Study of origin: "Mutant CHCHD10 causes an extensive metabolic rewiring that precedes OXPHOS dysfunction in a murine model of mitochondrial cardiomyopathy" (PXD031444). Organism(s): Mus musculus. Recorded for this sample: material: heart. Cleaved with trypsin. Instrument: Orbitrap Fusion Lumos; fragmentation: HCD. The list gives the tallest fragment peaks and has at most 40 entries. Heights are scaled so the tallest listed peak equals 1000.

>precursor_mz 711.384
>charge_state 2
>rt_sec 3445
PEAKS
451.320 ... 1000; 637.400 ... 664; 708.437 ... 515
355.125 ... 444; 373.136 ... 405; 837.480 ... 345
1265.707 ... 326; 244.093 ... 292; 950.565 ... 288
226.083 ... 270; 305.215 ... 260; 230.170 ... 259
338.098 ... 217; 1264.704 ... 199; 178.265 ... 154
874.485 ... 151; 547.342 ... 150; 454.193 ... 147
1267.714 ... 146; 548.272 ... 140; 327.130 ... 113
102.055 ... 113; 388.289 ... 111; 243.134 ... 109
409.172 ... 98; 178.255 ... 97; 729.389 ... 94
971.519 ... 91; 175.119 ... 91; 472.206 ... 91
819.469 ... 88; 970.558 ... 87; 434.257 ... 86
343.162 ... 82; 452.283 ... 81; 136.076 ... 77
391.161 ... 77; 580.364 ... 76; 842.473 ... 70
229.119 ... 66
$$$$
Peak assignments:
mz,ion
451.32,y1
637.40,y2
708.44,y3
837.48,y4
950.57,y5
244.09,b2
373.14,b3
472.21,b4
819.47,y4-18
226.08,b2-18
355.13,b3-18
454.19,b4-18
102.06,a1
229.12,internal-EV
243.13,internal-LE
343.16,internal-NEV
305.22,intact tag
Peptide: ENEVLEAWK(tmtpro) (0.99)
Chemical formula: C58[13C]7H101N13[15N]2O20
Calculated mass: 1420.7523 Da
Matched intensity: 63%
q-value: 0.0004
From protein: Spectrin beta chain, non-erythrocytic 1 (Sptbn1, Q62261)
Residues: 1886-1894
Taxon: Mus musculus
Measured neutral mass: 1420.753 Da